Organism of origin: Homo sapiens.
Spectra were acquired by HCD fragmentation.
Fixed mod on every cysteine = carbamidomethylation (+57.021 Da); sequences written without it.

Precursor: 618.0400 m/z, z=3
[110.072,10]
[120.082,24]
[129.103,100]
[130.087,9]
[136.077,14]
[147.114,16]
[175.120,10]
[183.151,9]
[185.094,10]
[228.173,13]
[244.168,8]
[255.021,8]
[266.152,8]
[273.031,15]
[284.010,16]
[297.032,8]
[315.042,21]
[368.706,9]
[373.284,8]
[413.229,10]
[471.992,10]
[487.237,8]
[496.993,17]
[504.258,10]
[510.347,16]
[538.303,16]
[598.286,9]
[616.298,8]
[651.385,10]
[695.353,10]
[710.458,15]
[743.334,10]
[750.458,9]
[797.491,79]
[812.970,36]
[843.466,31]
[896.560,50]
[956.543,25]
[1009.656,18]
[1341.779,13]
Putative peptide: KVPSVSSSALVSSLHLLK, probability 99%
Modifications: none
Monoisotopic mass: 1851.0829 Da
Protein: Coatomer subunit gamma-1 (COPG1, Q9Y678)
Organism: Homo sapiens
Marked peaks:
ion	m/z
y1	147.114
y3	373.284
y4	510.347
y6	710.458
y7	797.491
y8	896.560
y9	1009.656
y13	1341.779
y16 2+	812.970
b2	228.173
b9	843.466
b10	956.543
y1-H2O	129.103
y1-NH3	130.087
b9-H2O 2+	413.229
internal-PS	185.094
imm(H)	110.072